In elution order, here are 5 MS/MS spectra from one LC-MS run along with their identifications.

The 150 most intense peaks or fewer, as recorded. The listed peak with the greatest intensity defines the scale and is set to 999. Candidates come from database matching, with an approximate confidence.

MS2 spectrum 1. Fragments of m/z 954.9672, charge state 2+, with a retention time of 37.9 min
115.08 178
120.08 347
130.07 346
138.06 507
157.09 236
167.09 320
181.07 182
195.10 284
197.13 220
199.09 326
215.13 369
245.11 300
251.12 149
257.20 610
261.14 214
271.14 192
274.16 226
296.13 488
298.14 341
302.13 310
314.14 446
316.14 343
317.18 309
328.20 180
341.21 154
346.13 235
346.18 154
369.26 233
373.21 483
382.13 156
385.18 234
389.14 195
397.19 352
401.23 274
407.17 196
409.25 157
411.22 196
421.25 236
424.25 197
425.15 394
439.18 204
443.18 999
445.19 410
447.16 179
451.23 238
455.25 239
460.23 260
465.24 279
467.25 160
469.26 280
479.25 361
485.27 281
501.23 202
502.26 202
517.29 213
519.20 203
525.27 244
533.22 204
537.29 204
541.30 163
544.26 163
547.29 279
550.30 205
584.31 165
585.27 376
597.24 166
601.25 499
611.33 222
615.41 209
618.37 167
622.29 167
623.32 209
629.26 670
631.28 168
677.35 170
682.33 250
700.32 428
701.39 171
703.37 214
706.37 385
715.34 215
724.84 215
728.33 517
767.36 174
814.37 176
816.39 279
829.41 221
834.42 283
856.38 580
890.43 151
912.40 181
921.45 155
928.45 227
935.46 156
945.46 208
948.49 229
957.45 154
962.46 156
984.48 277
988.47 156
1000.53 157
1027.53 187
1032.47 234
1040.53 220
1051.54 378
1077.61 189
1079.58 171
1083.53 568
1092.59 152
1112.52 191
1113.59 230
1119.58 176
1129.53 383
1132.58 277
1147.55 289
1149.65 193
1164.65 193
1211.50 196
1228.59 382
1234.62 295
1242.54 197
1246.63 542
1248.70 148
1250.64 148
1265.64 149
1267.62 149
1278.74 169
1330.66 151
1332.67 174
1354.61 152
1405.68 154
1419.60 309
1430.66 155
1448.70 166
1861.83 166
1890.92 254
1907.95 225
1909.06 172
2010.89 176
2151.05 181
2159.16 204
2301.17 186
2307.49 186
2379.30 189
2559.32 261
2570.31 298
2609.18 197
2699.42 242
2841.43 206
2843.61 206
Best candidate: PSEEWVQKYVSDLELS 0.99
Modified residues: none
Precursor error: +2.4 ppm
Matched intensity: 13%
Explained peaks:
m/z 443.18: b4
m/z 629.26: b5
m/z 856.38: b7
m/z 728.33: b6
m/z 296.13: b3-H2O
m/z 1129.53: b9-H2O
m/z 1228.59: b10-H2O
m/z 1147.55: b9
m/z 984.48: b8
m/z 724.84: b12++
m/z 1430.66: b12-H2O

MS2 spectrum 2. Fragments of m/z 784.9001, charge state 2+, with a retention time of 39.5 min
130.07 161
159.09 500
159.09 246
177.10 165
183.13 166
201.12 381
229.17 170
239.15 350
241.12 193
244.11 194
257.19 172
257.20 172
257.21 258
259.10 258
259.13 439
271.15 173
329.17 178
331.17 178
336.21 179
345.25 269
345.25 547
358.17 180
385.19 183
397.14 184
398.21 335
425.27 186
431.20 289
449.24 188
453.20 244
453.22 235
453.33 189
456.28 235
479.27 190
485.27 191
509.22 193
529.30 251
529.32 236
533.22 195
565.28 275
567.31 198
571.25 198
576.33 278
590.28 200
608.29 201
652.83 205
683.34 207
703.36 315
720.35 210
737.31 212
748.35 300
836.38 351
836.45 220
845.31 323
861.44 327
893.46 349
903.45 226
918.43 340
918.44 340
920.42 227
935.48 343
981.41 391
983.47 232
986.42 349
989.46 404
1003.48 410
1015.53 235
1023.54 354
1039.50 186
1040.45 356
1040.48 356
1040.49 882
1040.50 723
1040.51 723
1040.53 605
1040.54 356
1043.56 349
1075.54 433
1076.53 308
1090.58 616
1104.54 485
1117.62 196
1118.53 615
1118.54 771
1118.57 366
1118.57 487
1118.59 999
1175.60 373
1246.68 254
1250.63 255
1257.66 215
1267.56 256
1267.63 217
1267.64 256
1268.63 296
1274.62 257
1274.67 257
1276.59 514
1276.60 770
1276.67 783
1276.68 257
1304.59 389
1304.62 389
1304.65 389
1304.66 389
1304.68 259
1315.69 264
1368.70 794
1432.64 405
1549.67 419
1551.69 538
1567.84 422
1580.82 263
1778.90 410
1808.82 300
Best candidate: SITNLGFRDNWVF 0.90
Modified residues: none
Precursor error: +4.7 ppm
Matched intensity: 13%
Explained peaks:
m/z 1040.49: y8
m/z 1368.70: y11
m/z 1304.65: b11
m/z 201.12: b2
m/z 1118.57: b10
m/z 398.21: b4-H2O
m/z 1268.63: y10 13C
m/z 565.28: y4
m/z 529.30: b5
m/z 159.09: imm W
m/z 983.47: y7
m/z 1267.63: y10
m/z 652.83: b11++

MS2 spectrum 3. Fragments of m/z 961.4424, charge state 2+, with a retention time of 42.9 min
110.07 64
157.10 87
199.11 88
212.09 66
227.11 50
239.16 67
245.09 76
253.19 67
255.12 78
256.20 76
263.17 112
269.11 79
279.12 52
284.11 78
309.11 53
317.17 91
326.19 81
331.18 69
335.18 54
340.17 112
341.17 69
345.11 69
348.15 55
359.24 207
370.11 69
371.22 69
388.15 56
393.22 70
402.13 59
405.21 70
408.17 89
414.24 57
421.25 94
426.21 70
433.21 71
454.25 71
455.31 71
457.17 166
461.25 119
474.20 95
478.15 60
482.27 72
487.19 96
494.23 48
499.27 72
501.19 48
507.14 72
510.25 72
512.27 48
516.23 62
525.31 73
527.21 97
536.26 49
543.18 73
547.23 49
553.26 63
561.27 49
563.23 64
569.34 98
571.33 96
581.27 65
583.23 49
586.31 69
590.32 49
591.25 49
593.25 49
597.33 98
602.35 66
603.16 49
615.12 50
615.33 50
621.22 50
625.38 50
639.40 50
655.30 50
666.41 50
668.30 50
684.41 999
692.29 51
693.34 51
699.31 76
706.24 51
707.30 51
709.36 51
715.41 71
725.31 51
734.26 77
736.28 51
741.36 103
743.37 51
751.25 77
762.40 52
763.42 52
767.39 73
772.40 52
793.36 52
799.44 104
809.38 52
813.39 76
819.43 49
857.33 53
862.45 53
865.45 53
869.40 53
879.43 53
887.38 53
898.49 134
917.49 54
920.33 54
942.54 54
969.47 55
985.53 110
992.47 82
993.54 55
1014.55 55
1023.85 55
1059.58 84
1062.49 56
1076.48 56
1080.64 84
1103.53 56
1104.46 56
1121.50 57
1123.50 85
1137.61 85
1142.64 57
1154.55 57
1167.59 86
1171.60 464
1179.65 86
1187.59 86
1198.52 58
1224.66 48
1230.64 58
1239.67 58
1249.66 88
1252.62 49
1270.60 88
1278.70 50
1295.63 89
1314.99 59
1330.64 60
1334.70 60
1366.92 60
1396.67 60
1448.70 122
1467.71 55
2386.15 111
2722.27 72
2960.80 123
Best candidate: GWDDNYWSVDPLDRAL 0.99
Modified residues: none
Precursor error: +3.1 ppm
Matched intensity: 22%
Explained peaks:
m/z 684.41: y6
m/z 1171.60: y10
m/z 359.24: y3
m/z 898.49: y8
m/z 1448.70: y12
m/z 985.53: y9
m/z 799.44: y7
m/z 569.34: y5-H2O
m/z 751.25: b6
m/z 482.27: int. PLDR
m/z 586.31: y10++
m/z 1334.70: y11
m/z 920.33: b7-NH3
m/z 887.38: b15-NH3++

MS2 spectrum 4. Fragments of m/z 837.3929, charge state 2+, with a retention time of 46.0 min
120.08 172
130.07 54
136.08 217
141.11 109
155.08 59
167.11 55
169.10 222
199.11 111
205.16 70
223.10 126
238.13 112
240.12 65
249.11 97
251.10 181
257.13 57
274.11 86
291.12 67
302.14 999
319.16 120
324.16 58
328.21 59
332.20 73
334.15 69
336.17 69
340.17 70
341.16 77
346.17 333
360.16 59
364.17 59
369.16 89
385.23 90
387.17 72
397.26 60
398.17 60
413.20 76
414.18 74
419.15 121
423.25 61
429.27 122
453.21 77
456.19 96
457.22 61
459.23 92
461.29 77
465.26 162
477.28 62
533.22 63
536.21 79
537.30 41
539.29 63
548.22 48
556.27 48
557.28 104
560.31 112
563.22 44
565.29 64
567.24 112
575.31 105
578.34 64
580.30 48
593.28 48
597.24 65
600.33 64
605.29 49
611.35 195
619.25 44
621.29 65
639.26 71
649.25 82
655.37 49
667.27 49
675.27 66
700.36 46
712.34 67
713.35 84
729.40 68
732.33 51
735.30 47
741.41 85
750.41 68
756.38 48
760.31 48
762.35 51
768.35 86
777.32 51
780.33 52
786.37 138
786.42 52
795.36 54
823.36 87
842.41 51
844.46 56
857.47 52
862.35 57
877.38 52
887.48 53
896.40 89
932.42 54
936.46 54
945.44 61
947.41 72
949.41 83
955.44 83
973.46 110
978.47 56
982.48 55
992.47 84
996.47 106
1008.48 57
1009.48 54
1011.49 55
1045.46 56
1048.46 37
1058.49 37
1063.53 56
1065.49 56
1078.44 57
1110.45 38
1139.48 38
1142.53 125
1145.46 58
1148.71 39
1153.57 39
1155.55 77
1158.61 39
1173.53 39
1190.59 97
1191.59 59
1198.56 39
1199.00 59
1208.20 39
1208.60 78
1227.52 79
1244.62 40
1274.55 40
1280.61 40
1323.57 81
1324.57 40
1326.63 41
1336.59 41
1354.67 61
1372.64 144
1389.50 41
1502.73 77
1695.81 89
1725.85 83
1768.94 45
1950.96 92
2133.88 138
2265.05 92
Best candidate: YSIITSCLDFTQPAD 0.90
Modified residues: none
Precursor error: +3.5 ppm
Matched intensity: 19%
Explained peaks:
m/z 302.14: y3
m/z 346.17: b3-H2O
m/z 251.10: b2
m/z 120.08: imm F
m/z 1372.64: b12
m/z 560.31: b5-H2O
m/z 996.47: b9
m/z 768.35: b7
m/z 477.28: b4
m/z 1078.44: y10-H2O
m/z 978.47: b9-H2O

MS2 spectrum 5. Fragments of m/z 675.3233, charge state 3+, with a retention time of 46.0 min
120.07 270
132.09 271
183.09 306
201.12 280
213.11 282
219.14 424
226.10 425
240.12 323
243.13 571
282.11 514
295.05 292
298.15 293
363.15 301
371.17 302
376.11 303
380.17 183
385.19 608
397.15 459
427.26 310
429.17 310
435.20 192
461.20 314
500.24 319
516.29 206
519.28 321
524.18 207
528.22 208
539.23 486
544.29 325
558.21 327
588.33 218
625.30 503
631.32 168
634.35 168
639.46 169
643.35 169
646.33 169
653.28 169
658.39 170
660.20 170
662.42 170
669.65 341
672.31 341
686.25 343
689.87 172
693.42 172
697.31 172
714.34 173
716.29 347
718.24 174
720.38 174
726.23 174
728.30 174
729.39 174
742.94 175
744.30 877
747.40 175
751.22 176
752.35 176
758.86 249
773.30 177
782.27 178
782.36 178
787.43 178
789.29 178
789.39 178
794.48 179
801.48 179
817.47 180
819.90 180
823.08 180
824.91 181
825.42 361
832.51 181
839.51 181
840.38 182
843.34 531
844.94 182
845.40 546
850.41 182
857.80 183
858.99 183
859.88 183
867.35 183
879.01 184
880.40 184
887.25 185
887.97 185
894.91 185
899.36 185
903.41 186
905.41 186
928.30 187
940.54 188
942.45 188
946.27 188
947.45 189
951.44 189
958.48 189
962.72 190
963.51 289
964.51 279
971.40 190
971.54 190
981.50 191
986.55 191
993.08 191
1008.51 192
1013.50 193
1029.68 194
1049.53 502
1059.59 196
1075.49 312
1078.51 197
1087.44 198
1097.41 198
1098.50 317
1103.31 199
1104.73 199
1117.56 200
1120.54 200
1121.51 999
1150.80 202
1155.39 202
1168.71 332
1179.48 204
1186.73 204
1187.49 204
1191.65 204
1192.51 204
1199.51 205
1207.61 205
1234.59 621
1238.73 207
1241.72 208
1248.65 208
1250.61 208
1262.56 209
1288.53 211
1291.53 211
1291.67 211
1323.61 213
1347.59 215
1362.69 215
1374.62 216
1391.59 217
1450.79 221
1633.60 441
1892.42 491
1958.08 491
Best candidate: DPSEEWVQKYVSDLELS 0.90
Modified residues: none
Precursor error: +2.9 ppm
Matched intensity: 15%
Explained peaks:
m/z 744.30: b6
m/z 843.34: b7
m/z 282.11: b3-H2O
m/z 219.14: y2
m/z 716.29: a6
m/z 672.31: b11-H2O++
m/z 669.65: parent-NH3+++
m/z 558.21: b5
m/z 429.17: b4
m/z 201.12: y2-H2O
m/z 1262.56: b10
m/z 971.40: b8
m/z 951.44: b16-NH3++
m/z 903.41: b15++
m/z 894.91: b15-NH3++
m/z 789.39: y13-H2O++
m/z 782.36: b13++

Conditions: The sample was prepared from Homo sapiens. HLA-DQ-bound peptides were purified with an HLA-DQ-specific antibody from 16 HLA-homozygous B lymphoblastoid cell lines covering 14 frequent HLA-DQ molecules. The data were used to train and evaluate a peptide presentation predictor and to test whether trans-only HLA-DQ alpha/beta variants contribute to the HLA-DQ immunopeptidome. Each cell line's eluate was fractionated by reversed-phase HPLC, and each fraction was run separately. HLA-DQ affinity purification with SPVL3 antibody from cell pellets, acid elution, offline C18 RP-HPLC fractionation at pH 2 (2-min fractions), with iRT peptides added; nanoLC C18 gradient, TripleTOF 5600, positive mode IDA with CID. Recorded for this sample: run type: fraction series; strain: IHW09063; material: HLA-homozygous B lymphoblastoid cells; medium: RPMI with 15% fetal bovine serum and sodium pyruvate; extract: HLA-DQ-bound peptides (SPVL3 antibody affinity eluate); fraction: RP-HPLC fraction 26. Protease treatment was omitted before the peptides were measured. Tandem mass spectra were obtained on TripleTOF 5600.